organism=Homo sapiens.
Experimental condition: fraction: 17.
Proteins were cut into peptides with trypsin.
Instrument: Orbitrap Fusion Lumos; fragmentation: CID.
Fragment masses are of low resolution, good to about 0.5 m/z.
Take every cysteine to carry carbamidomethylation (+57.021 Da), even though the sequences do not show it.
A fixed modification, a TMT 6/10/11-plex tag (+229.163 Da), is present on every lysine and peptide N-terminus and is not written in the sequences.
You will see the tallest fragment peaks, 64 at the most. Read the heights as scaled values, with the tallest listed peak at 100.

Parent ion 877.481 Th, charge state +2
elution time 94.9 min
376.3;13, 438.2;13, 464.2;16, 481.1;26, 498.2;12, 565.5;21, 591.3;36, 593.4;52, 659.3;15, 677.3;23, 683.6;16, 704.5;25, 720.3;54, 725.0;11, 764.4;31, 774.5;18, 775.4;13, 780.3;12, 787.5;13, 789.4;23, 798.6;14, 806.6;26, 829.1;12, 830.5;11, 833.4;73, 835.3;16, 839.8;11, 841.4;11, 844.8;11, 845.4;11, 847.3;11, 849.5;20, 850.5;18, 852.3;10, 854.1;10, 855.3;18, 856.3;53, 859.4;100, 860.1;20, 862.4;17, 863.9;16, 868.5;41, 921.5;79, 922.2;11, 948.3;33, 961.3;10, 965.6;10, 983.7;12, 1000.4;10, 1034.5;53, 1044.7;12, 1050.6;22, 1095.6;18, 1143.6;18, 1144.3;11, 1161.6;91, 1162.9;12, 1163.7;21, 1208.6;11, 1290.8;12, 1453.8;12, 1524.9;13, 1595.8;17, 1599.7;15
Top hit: TSQLFDLPCSK [confident, 99%]
Modified residues: only the fixed ones
Share of listed intensity explained: 30%
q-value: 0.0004
Species: Homo sapiens
Identified fragments: 376.3 y1, 720.3 y4, 833.4 y5, 948.3 y6, 1095.6 y7, 1208.6 y8, 659.3 b4, 806.6 b5, 921.5 b6, 1034.5 b7, 789.4 b5-NH3, 868.5 prec-H2O(2+)